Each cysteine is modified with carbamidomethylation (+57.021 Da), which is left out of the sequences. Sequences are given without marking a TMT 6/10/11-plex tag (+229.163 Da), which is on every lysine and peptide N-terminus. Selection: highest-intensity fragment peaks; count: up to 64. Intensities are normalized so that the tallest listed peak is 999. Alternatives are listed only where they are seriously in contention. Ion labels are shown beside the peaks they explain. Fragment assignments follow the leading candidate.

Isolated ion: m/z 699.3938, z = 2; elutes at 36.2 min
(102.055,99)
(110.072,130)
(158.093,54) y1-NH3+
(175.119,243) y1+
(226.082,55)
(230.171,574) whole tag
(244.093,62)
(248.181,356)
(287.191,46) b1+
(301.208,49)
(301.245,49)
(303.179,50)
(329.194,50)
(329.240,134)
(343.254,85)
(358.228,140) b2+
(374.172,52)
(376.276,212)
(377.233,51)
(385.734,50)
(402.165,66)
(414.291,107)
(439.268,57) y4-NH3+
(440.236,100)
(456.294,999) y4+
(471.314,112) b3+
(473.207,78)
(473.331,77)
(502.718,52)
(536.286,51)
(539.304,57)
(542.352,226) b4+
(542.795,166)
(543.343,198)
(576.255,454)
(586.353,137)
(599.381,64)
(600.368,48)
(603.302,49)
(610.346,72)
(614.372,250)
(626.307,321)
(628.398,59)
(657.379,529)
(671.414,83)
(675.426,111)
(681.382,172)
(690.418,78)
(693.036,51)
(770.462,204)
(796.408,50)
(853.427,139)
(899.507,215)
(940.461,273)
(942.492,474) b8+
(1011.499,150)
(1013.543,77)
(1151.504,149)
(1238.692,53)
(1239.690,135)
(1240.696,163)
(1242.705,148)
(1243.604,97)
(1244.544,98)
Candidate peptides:
1) GALAGPMDPALR [confident]
Elemental formula: C58[13C]4H105N16[15N]O17S
Monoisotopic mass: 1396.7700 Da
Precursor error: +2.2 ppm
Matched intensity: 30%
Bonds covered: 6 of 11
From protein: Histone deacetylase (Hdac5, A0A8I6G4R8)
Location: 62-73
Order taken from the database: G5-D8, P9-L11
Looks chimeric with: ALQDLENAASGDAAVHQR (3+, m/z 699.03): y2+ 303.179, b2+ 414.291, y3+ 440.236, y4+ 539.304, y5+ 610.346, b4+ 657.379, y6+ 681.382, b5+ 770.462, y7+ 796.408, y8+ 853.427, b6+ 899.507, y9+ 940.461, y10+ 1011.499, b7+ 1013.543

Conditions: The origin of the sample is Rattus norvegicus. Protease: trypsin. Fragment spectra were generated by HCD and measured on Q Exactive HF.